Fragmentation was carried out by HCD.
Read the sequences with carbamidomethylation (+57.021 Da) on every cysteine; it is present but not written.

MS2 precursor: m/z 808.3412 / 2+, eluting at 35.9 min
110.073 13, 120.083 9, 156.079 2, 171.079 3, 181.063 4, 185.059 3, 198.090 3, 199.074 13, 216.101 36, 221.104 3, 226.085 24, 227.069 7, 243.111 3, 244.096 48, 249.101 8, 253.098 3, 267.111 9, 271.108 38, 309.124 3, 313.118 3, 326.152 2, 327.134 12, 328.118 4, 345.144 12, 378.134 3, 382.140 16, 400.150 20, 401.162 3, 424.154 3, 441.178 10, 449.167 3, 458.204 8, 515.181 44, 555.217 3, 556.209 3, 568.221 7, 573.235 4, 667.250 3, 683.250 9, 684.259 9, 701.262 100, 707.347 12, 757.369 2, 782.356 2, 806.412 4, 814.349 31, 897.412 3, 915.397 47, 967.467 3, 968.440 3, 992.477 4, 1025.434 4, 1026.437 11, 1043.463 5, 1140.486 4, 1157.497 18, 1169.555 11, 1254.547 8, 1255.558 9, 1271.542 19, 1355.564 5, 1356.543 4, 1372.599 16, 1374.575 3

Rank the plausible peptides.
NETNNQTIWDEHD - secure

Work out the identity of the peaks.
- 271.108: y2
- 400.150: y3
- 515.181: y4
- 701.262: y5
- 814.349: y6
- 915.397: y7
- 458.204: y7²⁺
- 1043.463: y8
- 1157.497: y9
- 1271.542: y10
- 1372.599: y11
- 244.096: b2
- 345.144: b3
- 573.235: b5
- 253.098: y2-H2O
- 382.140: y3-H2O
- 683.250: y5-H2O
- 1025.434: y8-H2O
- 1026.437: y8-NH3
- 1140.486: y9-NH3
- 1355.564: y11-NH3
- 226.085: b2-H2O
- 227.069: b2-NH3
- 327.134: b3-H2O
- 328.118: b3-NH3
- 441.178: b4-H2O
- 555.217: b5-H2O
- 556.209: b5-NH3
- 684.259: b6-NH3
- 897.412: b8-H2O
- 216.101: a2
- 243.111: int. NQ
- 249.101: int. EH-H2O
- 267.111: int. EH
- 568.221: int. WDEH
- 110.073: Imm-H